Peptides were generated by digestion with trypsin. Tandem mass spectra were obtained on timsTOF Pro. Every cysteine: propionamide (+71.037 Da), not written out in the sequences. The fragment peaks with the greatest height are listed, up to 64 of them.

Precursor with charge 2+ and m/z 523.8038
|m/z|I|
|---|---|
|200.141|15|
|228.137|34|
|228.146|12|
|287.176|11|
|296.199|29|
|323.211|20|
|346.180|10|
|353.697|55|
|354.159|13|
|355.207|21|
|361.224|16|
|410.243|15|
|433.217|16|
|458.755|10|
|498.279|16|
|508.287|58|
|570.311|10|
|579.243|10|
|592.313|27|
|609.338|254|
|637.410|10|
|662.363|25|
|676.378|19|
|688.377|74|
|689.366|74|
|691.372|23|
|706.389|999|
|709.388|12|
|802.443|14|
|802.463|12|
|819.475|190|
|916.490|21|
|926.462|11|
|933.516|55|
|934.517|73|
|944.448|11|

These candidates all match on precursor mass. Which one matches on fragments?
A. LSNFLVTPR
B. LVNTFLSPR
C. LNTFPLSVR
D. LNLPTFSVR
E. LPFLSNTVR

Chosen: D (LNLPTFSVR). Matched b and y fragment ions: 1 for A, 1 for B, 5 for C, 9 for D and 1 for E.

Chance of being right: 99%
What each peak is: y_6 at 706.39, y_5 at 609.34, y_7 at 819.48, y_6-NH3 at 689.37, y_6-H2O at 688.38, y_4 at 508.29, y_6^2+ at 353.70, y_8 at 933.52, b_2 at 228.14, y_5-NH3 at 592.31, y_8-NH3 at 916.49, b_3-H2O at 323.21, y_3 at 361.22, a_2 at 200.14, y_7^2+ at 410.24, y_7-NH3 at 802.44, y_8-NH3^2+ at 458.76